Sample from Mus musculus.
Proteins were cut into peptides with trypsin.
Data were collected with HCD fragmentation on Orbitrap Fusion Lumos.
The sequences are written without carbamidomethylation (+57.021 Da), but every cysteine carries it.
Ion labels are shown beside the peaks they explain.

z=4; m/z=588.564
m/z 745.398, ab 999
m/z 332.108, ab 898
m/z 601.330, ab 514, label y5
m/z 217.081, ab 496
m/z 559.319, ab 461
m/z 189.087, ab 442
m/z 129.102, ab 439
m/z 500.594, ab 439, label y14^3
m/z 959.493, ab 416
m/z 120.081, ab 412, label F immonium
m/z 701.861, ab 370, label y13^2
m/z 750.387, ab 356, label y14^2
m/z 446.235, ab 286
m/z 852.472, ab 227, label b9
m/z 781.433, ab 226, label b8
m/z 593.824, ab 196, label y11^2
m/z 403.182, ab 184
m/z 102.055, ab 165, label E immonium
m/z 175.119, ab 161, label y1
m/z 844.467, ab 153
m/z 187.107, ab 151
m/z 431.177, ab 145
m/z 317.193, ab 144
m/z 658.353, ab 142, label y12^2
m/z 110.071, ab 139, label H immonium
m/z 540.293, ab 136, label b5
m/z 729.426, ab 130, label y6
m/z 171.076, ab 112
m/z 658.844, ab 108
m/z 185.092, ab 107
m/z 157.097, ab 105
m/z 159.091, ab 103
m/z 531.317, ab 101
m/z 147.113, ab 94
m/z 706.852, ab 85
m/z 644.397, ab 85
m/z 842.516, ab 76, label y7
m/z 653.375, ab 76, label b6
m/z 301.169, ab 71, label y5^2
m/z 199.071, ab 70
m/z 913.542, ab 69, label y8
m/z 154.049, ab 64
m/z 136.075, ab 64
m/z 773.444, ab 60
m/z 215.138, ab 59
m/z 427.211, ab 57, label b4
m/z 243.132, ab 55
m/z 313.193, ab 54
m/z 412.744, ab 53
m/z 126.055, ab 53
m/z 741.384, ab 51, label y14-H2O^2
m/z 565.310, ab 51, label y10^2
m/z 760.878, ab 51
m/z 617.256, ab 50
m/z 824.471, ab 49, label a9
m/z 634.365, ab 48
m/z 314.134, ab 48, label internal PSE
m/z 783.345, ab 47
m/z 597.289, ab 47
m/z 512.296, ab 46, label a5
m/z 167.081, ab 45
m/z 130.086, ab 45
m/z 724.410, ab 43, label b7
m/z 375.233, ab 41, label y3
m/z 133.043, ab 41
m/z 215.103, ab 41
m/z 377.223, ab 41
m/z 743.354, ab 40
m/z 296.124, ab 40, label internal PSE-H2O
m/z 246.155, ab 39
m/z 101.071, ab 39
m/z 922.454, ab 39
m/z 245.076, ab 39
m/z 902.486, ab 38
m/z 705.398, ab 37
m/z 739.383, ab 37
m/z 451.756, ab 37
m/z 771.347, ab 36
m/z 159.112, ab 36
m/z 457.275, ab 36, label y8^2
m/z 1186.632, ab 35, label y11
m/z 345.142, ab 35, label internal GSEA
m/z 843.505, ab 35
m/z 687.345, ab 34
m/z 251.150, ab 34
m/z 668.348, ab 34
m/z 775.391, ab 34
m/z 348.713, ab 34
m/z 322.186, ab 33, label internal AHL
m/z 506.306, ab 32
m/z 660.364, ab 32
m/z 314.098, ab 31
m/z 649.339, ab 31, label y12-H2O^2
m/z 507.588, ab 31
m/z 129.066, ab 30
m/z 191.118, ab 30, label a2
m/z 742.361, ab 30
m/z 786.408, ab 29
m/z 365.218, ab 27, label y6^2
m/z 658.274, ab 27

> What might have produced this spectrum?
#1 FAAHLLAGAPSEGSEALKPELSR (near certain)

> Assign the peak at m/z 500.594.
m/z 500.594 is identified as y14^3, representing the last 14 residues (PSEGSEALKPELSR), charge 3+.

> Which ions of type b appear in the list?
b4, b5, b6, b7, b8 and b9.